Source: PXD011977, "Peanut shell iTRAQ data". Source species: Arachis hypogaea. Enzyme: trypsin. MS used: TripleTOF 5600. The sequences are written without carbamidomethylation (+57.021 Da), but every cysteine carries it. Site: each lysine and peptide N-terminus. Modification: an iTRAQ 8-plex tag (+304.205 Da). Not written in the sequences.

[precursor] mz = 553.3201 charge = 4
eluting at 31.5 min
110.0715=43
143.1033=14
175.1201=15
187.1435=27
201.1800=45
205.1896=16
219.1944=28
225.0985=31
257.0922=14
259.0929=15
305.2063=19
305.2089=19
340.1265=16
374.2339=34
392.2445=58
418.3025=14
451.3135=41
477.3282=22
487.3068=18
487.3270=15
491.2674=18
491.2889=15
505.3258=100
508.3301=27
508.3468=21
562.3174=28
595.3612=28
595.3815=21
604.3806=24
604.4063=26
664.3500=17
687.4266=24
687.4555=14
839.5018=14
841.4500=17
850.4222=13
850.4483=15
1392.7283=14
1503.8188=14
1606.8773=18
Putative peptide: SLVTLTLSHN[+0.9840]MLSGK
Est. probability: 0.80
Alternatives: SLVTLTLSHNMLSGK via the M+1 peak [0.10]
Deamidation and a 13C precursor both add about 1 Da.
Observed mass: 2209.251 Da
Annotated peaks for the leading candidate:
- 110.07: imm. H
- 225.10: int(SH)
- 340.13: int(SHN[+0.9840])
- 392.24: b1
- 451.31: y1
- 477.33: a2
- 487.33: b2-H2O
- 505.33: b2
- 508.35: y2
- 595.38: y3
- 604.41: b3
- 687.43: b4-H2O
- 839.50: y5
- 1392.73: y10
- 1606.88: y12